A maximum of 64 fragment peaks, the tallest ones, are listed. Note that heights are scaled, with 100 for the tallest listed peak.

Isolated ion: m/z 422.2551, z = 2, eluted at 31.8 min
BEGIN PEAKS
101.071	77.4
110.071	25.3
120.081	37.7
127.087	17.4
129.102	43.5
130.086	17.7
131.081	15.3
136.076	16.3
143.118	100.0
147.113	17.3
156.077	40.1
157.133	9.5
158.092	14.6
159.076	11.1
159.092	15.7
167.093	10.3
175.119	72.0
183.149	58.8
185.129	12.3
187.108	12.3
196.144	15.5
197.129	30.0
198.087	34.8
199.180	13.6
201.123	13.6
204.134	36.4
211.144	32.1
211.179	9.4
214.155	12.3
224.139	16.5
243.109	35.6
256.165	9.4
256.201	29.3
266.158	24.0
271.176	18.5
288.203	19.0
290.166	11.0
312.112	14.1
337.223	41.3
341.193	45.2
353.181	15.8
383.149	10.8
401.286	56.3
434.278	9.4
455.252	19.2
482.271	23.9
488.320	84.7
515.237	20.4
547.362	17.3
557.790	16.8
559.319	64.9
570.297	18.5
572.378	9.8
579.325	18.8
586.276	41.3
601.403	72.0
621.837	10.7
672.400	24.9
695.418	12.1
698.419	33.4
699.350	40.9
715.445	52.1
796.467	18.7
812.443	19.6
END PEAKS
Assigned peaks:
488.32: y4
101.07: a1
601.40: y5
175.12: y1
401.29: y3
715.45: y6
243.11: b2
698.42: y6-NH3
288.20: y2
271.18: y2-NH3
158.09: y1-NH3
Rank 1: [+57.0215]-ANLSLLR
Conf.: strong
Alternatives: none
Mods: carbamidomethylation on the N-terminus | Molecular formula: C36H66N12O11 | Precursor error: -2.1 ppm | Matched intensity: 30% | Backbone bonds with an ion: 6 of 6 | From protein: Splicing factor proline and glutamine rich (SFPQ, A0A3Q2H6E4) | Location: 281-287 | Protein's organism: Equus caballus | Observed mass: 842.496 Da | Order not fixed by the main ion series: none

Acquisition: The sample was obtained from Equus caballus. Sample conditions: material: embryo (conceptus). Digested with trypsin. The instrument in this experiment was Q Exactive HF; ions were fragmented by HCD.